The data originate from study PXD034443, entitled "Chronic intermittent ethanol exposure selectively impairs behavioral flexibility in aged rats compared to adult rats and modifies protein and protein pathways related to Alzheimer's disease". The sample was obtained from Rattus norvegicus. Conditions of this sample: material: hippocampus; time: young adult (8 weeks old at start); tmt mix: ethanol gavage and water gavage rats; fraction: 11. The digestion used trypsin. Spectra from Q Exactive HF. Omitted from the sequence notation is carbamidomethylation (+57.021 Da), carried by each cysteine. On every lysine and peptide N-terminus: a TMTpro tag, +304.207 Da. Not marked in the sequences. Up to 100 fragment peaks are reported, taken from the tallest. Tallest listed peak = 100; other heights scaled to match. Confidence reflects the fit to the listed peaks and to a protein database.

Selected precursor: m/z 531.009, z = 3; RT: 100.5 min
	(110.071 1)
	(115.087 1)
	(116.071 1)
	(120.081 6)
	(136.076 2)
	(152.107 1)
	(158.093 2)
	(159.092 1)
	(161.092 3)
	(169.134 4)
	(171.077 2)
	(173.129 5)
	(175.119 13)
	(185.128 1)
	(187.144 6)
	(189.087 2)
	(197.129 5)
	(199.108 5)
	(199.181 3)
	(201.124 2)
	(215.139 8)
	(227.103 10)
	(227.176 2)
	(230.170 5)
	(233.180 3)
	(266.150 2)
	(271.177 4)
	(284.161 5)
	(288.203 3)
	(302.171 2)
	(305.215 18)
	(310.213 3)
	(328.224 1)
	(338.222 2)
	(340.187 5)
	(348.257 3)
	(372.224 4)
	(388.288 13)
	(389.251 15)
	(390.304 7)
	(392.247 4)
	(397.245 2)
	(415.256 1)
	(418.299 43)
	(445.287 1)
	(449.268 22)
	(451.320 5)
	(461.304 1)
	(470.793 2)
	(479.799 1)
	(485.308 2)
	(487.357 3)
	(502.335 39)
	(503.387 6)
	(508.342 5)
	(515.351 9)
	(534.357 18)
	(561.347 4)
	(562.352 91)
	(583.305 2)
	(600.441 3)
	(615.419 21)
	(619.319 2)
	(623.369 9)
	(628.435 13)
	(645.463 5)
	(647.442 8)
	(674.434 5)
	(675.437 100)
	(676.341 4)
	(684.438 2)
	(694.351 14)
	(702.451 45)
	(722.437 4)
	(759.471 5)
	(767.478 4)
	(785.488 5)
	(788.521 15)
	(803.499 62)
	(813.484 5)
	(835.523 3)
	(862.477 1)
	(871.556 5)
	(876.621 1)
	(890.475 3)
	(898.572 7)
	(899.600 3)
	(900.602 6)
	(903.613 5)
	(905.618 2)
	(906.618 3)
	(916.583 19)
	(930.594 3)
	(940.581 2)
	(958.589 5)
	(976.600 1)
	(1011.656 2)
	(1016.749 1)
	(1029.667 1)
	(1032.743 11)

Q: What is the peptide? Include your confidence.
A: {"SGLLLTSILTLR": "99%"}

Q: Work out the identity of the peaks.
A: 675.437 is b4; 562.352 is b3; 803.499 is y7; 702.451 is y6; 502.335 is y4; 449.268 is b2; 615.419 is y5; 916.583 is y8; 305.215 is tag ion; 534.357 is a3; 788.521 is b5; 389.251 is y3; 175.119 is y1; 647.442 is a4; 215.139 is internal LT; 898.572 is y8-H2O; 187.144 is internal LT-CO; 173.129 is internal SI-CO; 284.161 is internal LTS-H2O; 871.556 is b6-H2O; 958.589 is b7-H2O; 785.488 is y7-H2O; 197.129 is internal LT-H2O; 271.177 is y2-NH3; 392.247 is b1; 372.224 is y3-NH3; 199.181 is internal LL-CO; 288.203 is y2; 310.213 is internal LLT-H2O; 161.092 is internal TS-CO; 189.087 is internal TS; 158.093 is y1-NH3; 684.438 is y6-H2O; 227.176 is internal LL; 171.077 is internal TS-H2O; 485.308 is y4-NH3; 302.171 is internal LTS; 201.124 is internal SI; 1011.656 is y9-H2O; 1029.667 is y9; 415.256 is internal LLTS; 328.224 is internal LLT; 976.600 is b7

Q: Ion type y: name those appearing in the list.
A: y1, y2, y3, y4, y5, y6, y7, y8 and y9.